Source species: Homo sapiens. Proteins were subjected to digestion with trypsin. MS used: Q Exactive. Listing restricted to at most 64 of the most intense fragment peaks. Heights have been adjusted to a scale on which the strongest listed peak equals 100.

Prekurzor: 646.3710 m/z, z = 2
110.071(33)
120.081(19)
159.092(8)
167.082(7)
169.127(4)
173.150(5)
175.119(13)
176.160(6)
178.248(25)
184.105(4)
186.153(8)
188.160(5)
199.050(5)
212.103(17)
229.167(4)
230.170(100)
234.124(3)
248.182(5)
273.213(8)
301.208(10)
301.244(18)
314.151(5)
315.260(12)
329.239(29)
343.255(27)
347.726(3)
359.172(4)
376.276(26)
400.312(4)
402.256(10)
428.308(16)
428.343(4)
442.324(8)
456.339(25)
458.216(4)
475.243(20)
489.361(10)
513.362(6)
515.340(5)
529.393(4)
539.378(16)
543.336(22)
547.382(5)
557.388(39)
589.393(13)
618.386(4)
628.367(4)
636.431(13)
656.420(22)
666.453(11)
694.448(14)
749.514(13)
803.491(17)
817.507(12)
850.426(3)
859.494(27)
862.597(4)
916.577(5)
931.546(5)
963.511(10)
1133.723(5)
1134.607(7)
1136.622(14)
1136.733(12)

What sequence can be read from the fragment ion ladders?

In neutral form, the 2+ precursor at m/z 646.3710 has a mass of 1290.727 Da.

y ions: C-terminus first, starting mass water plus a proton (19.018):
y1 175.119: +156.101 = R
y3 475.243: +300.124 = perhaps H + Y, or N + W (order unknown)
y? 850.426: +375.183 = residues not identified by this step
y? 963.511: +113.085 = L/I
The last y ion falls 328.22 short of MH+, which corresponds to V with the terminal +229.16

b series, N-terminal end first, starting from the mass of a proton (1.007):
b1 329.239: +328.232 = V with the terminal +229.16
b2 442.324: +113.085 = L/I
b3 589.393: +147.069 = F
b5 817.507: +228.114 = perhaps D + L/I, or E + V (order unknown)
b6 931.546: +114.039 = N
From the final b ion to the whole peptide (MH+ minus water): 342.18 = perhaps R + W (order unknown)

Across the two ladders, b 931.546 to the complement of y 175.119: 186.08 = W

These singly charged ions give only part of the sequence: (+229.16)-VLF<228.114>NWR. I and L are not distinguished.

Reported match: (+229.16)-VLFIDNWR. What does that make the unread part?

228.114: ID, 228.111 by calculation
Total: 1290.729 Da calculated, 1290.727 Da from the precursor.

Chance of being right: 99%
Peak labels: 175.12 -> y1, 475.24 -> y3, 850.43 -> y6, 963.51 -> y7, 329.24 -> b1, 442.32 -> b2, 589.39 -> b3, 817.51 -> b5, 931.55 -> b6, 458.22 -> y3-NH3, 301.24 -> a1, 120.08 -> imm F, 159.09 -> imm W, 230.17 -> tag ion